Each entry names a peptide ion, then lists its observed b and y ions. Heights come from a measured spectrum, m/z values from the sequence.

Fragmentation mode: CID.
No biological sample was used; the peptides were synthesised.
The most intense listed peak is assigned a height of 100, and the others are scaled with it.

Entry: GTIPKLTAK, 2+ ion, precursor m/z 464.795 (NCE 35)
147.113,1.00 y(1)
159.076,1.00 b(2)
319.198,1.00 y(3)
329.218,18.01 y(6)²⁺
385.760,20.00 y(7)²⁺
432.282,7.00 y(4)
436.284,1.00 y(8)²⁺
560.377,2.00 y(5)
657.429,100.00 y(6)
711.440,1.00 b(7)
770.513,4.00 y(7)
782.477,4.00 b(8)

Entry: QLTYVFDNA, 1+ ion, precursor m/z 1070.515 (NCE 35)
466.193,21.42 y(4)
506.261,7.14 b(4)
565.262,30.35 y(5)
605.329,67.87 b(5)
728.325,28.56 y(6)
752.398,35.72 b(6)
829.373,28.56 y(7)
867.425,100.00 b(7)
942.457,12.50 y(8)
981.468,87.50 b(8)

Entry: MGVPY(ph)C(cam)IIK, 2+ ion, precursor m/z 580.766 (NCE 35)
189.069,7.00 b(2)
260.197,4.00 y(2)
288.138,20.00 b(3)
437.201,100.00 y(6)²⁺
486.735,15.00 y(7)²⁺
515.246,2.00 y(8)²⁺
776.341,1.00 y(5)
873.394,85.01 y(6)
1014.419,2.00 b(8)
1029.484,3.00 y(8)

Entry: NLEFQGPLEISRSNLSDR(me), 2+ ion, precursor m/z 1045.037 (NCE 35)
304.162,1.00 y(2)
357.177,5.00 b(3)
391.194,2.00 y(3)
504.278,5.00 y(4)
531.289,6.00 y(9)²⁺
618.321,3.00 y(5)
632.304,2.00 b(5)
689.325,4.00 b(6)
692.865,1.00 b(12)²⁺
700.878,9.00 y(12)²⁺
705.353,11.00 y(6)
729.389,14.00 y(13)²⁺
736.381,2.00 b(13)²⁺
786.378,1.00 b(7)
793.418,4.00 y(14)²⁺
849.944,2.00 b(15)²⁺
861.454,2.00 y(7)
866.952,100.00 y(15)²⁺
893.460,3.00 b(16)²⁺
899.462,4.00 b(8)
931.474,18.99 y(16)²⁺
948.486,2.00 y(8)
950.974,3.00 b(17)²⁺
988.016,10.00 y(17)²⁺
1028.505,25.00 b(9)
1061.570,3.00 y(9)
1141.589,4.00 b(10)
1384.722,20.00 b(12)
1471.754,3.00 b(13)
1585.829,3.00 y(14)
1698.881,4.00 b(15)
1785.913,2.00 b(16)
1900.940,49.00 b(17)

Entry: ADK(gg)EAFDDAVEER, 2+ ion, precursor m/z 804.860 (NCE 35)
304.162,18.99 y(2)
429.209,22.00 b(3)
433.204,40.99 y(3)
532.273,21.00 y(4)
558.252,24.00 b(4)
590.759,6.00 y(10)²⁺
603.310,33.01 y(5)
629.289,26.00 b(5)
653.283,1.00 b(11)²⁺
711.828,100.00 y(11)²⁺
717.805,2.00 b(12)²⁺
718.337,37.99 y(6)
769.342,6.00 y(12)²⁺
776.357,37.01 b(6)
833.364,64.01 y(7)
891.384,18.99 b(7)
980.432,83.01 y(8)
1006.411,15.00 b(8)
1051.469,96.00 y(9)
1077.448,12.00 b(9)
1176.517,31.01 b(10)
1180.512,47.00 y(10)
1305.559,13.00 b(11)
1434.602,8.00 b(12)

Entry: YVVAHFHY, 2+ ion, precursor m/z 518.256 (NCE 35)
182.081,28.00 y(1)
263.139,30.00 b(2)
285.655,4.00 b(5)²⁺
302.137,4.00 y(4)²⁺
319.140,6.00 y(2)
337.656,17.00 y(5)²⁺
359.190,2.00 b(6)²⁺
362.207,10.00 b(3)
387.190,32.01 y(6)²⁺
427.719,75.00 b(7)²⁺
433.245,8.00 b(4)
436.724,100.00 y(7)²⁺
466.208,12.00 y(3)
570.303,8.00 b(5)
603.267,16.00 y(4)
674.305,31.01 y(5)
717.372,3.00 b(6)
773.373,66.02 y(6)
854.431,28.00 b(7)
872.441,14.00 y(7)

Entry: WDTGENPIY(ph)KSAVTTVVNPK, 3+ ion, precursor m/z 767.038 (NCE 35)
244.166,7.00 y(2)
302.114,5.00 b(2)
329.200,1.00 y(6)²⁺
358.208,17.00 y(3)
379.724,2.00 y(7)²⁺
403.161,5.00 b(3)
429.258,2.00 y(8)²⁺
457.277,43.99 y(4)
460.183,2.00 b(4)
508.293,2.00 y(10)²⁺
556.345,35.01 y(5)
572.340,9.00 y(11)²⁺
589.225,12.00 b(5)
642.768,6.00 b(10)²⁺
657.393,68.02 y(6)
686.284,20.00 b(11)²⁺
693.855,12.00 y(12)²⁺
703.268,32.01 b(6)
721.803,40.99 b(12)²⁺
750.397,18.01 y(13)²⁺
758.441,99.02 y(7)
771.337,3.00 b(13)²⁺
798.923,36.01 y(14)²⁺
800.321,9.00 b(7)
821.861,27.00 b(14)²⁺
855.945,29.00 y(15)²⁺
857.509,100.00 y(8)
872.385,7.00 b(15)²⁺
913.405,45.00 b(8)
920.466,3.00 y(16)²⁺
921.919,12.00 b(16)²⁺
928.546,10.00 y(9)
948.977,17.00 y(17)²⁺
971.453,29.00 b(17)²⁺
999.501,34.01 y(18)²⁺
1015.578,10.00 y(10)
1028.475,13.00 b(18)²⁺
1057.014,9.00 y(19)²⁺
1077.001,4.00 b(19)²⁺
1143.673,2.00 y(11)
1156.435,12.00 b(9)
1284.530,1.00 b(10)
1386.703,1.00 y(12)
1442.599,3.00 b(12)
1541.667,2.00 b(13)

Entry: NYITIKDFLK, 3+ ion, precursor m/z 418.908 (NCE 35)
147.113,22.00 y(1)
204.136,6.00 y(3)²⁺
260.197,16.00 y(2)
261.650,3.00 y(4)²⁺
278.114,23.00 b(2)
325.697,4.00 y(5)²⁺
367.216,22.00 b(6)²⁺
391.198,12.00 b(3)
407.265,52.00 y(3)
424.729,2.00 b(7)²⁺
432.763,25.00 y(7)²⁺
492.245,4.00 b(4)
498.263,8.00 b(8)²⁺
522.292,75.00 y(4)
554.805,14.00 b(9)²⁺
570.837,100.00 y(9)²⁺
650.387,4.00 y(5)
733.424,1.00 b(6)
848.451,1.00 b(7)
864.519,2.00 y(7)
995.520,3.00 b(8)

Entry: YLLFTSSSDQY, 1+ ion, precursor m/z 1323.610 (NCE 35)
390.239,1.00 b(3)
425.167,2.00 y(3)
512.199,2.00 y(4)
537.307,5.00 b(4)
599.231,5.00 y(5)
638.355,11.00 b(5)
686.263,16.00 y(6)
725.387,13.00 b(6)
787.310,27.00 y(7)
812.419,9.00 b(7)
899.451,10.00 b(8)
934.379,36.01 y(8)
1014.478,50.98 b(9)
1047.463,28.00 y(9)
1142.536,100.00 b(10)
1160.547,4.00 y(10)

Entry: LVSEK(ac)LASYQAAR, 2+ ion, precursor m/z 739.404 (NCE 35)
213.160,1.00 b(2)
246.156,12.00 y(2)
300.192,4.00 b(3)
317.193,21.00 y(3)
429.234,3.00 b(4)
440.238,2.00 y(8)²⁺
445.252,36.01 y(4)
525.291,5.00 y(9)²⁺
581.311,7.00 b(10)²⁺
589.812,7.00 y(10)²⁺
599.340,16.00 b(5)
608.315,38.99 y(5)
633.328,54.00 y(11)²⁺
682.862,9.00 y(12)²⁺
695.347,93.02 y(6)
712.424,40.99 b(6)
766.384,100.00 y(7)
783.461,39.99 b(7)
870.493,15.00 b(8)
879.468,49.00 y(8)
1033.556,15.00 b(9)
1049.574,20.00 y(9)
1161.615,15.00 b(10)
1178.616,6.00 y(10)
1232.652,18.01 b(11)
1265.648,24.00 y(11)
1303.689,17.00 b(12)

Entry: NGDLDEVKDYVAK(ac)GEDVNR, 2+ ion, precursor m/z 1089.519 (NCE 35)
388.230,23.00 y(3)
400.183,2.00 b(4)
503.257,17.00 y(4)
515.210,6.00 b(5)
624.791,2.00 b(11)²⁺
632.300,7.00 y(5)
644.252,7.00 b(6)
654.315,2.00 y(11)²⁺
689.321,66.99 y(6)
718.362,8.00 y(12)²⁺
743.321,17.00 b(7)
745.362,2.00 b(13)²⁺
767.897,12.00 y(13)²⁺
773.873,2.00 b(14)²⁺
832.418,27.00 y(14)²⁺
838.394,1.00 b(15)²⁺
859.427,46.00 y(7)
871.416,4.00 b(8)
889.931,9.00 y(15)²⁺
895.908,4.00 b(16)²⁺
930.464,100.00 y(8)
946.473,73.00 y(16)²⁺
986.443,29.00 b(9)
1002.463,2.00 b(18)²⁺
1003.987,20.00 y(17)²⁺
1029.532,41.99 y(9)
1032.498,14.00 y(18)²⁺
1149.506,13.00 b(10)
1192.596,62.99 y(10)
1248.574,20.00 b(11)
1307.623,75.98 y(11)
1319.611,13.00 b(12)
1435.718,64.99 y(12)
1489.717,23.00 b(13)
1534.786,22.00 y(13)
1546.738,1.00 b(14)
1663.829,11.00 y(14)
1675.781,8.00 b(15)
1778.856,4.00 y(15)
1790.808,12.00 b(16)
1889.876,3.00 b(17)